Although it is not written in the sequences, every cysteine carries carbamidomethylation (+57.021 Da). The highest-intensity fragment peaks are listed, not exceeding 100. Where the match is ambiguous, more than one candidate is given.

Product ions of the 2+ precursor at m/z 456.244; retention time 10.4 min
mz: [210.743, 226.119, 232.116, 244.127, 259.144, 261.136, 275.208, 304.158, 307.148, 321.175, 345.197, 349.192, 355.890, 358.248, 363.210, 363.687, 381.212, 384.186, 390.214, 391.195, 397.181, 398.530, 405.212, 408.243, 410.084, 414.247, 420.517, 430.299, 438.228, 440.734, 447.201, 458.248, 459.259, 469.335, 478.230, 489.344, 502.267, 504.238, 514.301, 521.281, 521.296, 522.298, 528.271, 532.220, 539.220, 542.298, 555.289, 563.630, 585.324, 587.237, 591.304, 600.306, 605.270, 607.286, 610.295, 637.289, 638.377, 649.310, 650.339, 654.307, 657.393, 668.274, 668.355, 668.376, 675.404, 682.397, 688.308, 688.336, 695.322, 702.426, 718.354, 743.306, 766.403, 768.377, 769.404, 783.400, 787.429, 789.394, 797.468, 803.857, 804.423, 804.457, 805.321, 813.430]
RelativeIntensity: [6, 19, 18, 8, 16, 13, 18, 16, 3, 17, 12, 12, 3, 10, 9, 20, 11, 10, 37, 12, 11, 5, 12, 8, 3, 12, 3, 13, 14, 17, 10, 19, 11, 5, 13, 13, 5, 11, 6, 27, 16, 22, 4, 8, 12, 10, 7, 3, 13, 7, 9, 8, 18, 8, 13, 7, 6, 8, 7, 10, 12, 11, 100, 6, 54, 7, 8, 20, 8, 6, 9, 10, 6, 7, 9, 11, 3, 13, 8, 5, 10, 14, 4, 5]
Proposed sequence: DKFTVSSK
Confidence: 0.75
Peak assignments:
y(6) 668.355
y(7)-NH3(2+) 390.214
b(2)-H2O 226.119
y(3) 321.175
y(5) 521.296
b(3) 391.195
b(5) 591.304
b(2) 244.127
y(6)-H2O 650.339

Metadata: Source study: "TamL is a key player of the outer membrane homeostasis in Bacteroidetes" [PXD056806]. Sample from Flavobacterium johnsoniae. Sample details: medium: CYE medium. Protein digestion was performed with trypsin. The instrument used was timsTOF Pro.